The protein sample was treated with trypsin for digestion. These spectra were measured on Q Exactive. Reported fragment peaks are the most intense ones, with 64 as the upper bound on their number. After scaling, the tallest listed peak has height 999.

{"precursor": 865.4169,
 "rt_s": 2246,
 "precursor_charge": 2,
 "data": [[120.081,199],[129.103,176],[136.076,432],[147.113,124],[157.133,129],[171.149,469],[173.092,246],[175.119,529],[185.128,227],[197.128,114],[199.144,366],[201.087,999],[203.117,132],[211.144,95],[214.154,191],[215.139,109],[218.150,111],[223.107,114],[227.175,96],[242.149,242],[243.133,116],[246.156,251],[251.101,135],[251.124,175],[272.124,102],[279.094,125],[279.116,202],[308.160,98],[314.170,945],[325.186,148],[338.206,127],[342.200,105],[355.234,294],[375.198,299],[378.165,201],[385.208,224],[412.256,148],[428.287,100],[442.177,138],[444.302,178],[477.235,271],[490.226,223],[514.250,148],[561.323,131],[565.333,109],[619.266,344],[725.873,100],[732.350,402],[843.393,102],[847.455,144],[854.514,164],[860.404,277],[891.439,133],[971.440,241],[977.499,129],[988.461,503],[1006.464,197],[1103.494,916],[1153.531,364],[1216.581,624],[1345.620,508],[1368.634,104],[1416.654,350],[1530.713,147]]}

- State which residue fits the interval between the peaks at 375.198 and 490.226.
  The step is 115.028; aspartate (D) has residue mass 115.027 and matches it.

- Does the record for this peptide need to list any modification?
  No modifications to list.

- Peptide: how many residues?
  15 residues in total.

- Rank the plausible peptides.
  AELAELDQQIEDEAR
Estimated confidence: confident, 99%

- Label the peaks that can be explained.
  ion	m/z
int. LA-CO	157.133
a(2)	173.092
y(1)	175.119
int. LA	185.128
b(2)	201.087
int. QI-CO	214.154
int. EL-CO	215.139
int. QI	242.149
int. EL	243.133
y(2)	246.156
b(3)	314.170
y(3)	375.198
b(4)	385.208
y(4)	490.226
b(5)	514.250
y(5)	619.266
y(6)	732.350
y(7)	860.404
y(8)-NH3	971.440
y(8)	988.461
y(9)	1103.494
y(10)	1216.581
y(11)	1345.620
y(12)	1416.654
Likely interfering peptide: VVYDVFDSNETLEAK/2 at m/z 864.92, with y(1) 147.113, b(2) 199.144, y(2) 218.150, b(4) 477.235, y(5) 561.323, y(8) 891.439, y(9) 1006.464, y(10) 1153.531